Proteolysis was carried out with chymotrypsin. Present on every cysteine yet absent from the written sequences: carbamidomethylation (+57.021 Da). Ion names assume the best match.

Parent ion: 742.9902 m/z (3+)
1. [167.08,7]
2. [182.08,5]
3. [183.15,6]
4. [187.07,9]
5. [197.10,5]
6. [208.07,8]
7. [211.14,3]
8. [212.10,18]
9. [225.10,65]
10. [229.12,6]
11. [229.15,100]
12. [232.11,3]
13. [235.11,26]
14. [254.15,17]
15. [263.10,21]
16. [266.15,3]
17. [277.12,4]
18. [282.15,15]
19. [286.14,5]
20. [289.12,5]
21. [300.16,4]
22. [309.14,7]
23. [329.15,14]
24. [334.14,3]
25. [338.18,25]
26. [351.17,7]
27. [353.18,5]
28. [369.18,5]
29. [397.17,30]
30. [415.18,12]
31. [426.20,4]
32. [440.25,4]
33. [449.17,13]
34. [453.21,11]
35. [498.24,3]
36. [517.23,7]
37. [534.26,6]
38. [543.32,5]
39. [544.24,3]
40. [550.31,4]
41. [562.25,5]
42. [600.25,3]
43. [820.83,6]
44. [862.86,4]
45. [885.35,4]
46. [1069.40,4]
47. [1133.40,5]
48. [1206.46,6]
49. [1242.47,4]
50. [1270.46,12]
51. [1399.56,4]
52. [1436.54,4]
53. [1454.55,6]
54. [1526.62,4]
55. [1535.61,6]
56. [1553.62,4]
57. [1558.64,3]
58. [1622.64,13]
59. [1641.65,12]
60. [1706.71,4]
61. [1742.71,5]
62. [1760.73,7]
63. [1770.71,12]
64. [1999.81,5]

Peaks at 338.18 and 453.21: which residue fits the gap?
For a gap of 115.03, the match is aspartate (D), with residue mass 115.03.

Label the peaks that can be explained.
[(229.15, "y2"), (440.25, "y4"), (225.10, "b2"), (338.18, "b3"), (453.21, "b4"), (600.25, "b5"), (1133.40, "b11"), (1270.46, "b12"), (1454.55, "b14"), (1553.62, "b15"), (820.83, "b16++"), (211.14, "y2-H2O"), (1069.40, "b11-CH4SO"), (1206.46, "b12-CH4SO"), (1436.54, "b14-H2O"), (1535.61, "b15-H2O"), (1622.64, "b16-H2O"), (885.35, "b17-H2O++"), (197.10, "a2"), (1242.47, "a12"), (212.10, "int. PN"), (229.12, "int. ID"), (235.11, "int. SF")]

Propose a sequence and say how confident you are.
SHIDM[+15.9949]GGCSGDHPSVSFPNPL
How sure: 99%
Not ruled out: none in contention

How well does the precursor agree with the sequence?
m/z (calc) = 742.9896; error = +0.8 ppm.